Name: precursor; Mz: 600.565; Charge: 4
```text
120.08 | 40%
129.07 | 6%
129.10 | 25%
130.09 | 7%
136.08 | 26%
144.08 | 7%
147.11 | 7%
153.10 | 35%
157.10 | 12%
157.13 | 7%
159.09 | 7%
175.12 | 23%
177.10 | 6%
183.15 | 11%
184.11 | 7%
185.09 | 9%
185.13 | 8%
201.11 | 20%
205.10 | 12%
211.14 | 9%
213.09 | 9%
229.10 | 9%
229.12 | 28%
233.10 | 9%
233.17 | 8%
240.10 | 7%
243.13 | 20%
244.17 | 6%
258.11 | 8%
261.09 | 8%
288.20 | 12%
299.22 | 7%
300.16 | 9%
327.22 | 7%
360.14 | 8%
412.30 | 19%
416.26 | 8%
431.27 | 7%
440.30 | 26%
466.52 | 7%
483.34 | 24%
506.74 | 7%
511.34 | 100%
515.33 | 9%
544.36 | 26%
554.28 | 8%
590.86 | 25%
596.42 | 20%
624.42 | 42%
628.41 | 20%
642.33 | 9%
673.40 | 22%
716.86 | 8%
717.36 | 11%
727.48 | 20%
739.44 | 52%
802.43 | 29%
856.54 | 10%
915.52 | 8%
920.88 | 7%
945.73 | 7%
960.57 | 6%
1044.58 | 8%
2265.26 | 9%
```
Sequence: (cam)-RLLALDPMMEQEIEEIRQK, 70% or other, 30%
Measured neutral mass: 2398.231 Da
Assigned peaks:
147.11	y1
431.27	y3
544.36	y4
673.40	y5
802.43	y6
915.52	y7
1044.58	y8
716.86	y11++
554.28	y13+++
327.22	b2
440.30	b3
511.34	b4
624.42	b5
739.44	b6
129.10	y1-H2O
130.09	y1-NH3
642.33	y10-H2O++
299.22	a2
412.30	a3
483.34	a4
596.42	a5
300.16	int(ALD)
360.14	int(PMM)
717.36	y11++ 13C

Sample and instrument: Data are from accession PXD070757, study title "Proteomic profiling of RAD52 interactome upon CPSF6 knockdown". The sample derives from Homo sapiens. The study maps proteins that co-purify with FLAG-tagged RAD52 in HEK293T cells and asks how the interactome changes when CPSF6 is depleted by shRNA. RAD52-FLAG pulldowns from CPSF6-knockdown and control-shRNA cells are compared, with an empty-vector FLAG pulldown as background control. Conditions of this sample: strain: HEK293T; material: cells; genotype: control shRNA; extract: anti-FLAG immunoprecipitation. Proteins were subjected to digestion with trypsin. How were the spectra acquired? On Q Exactive, using HCD.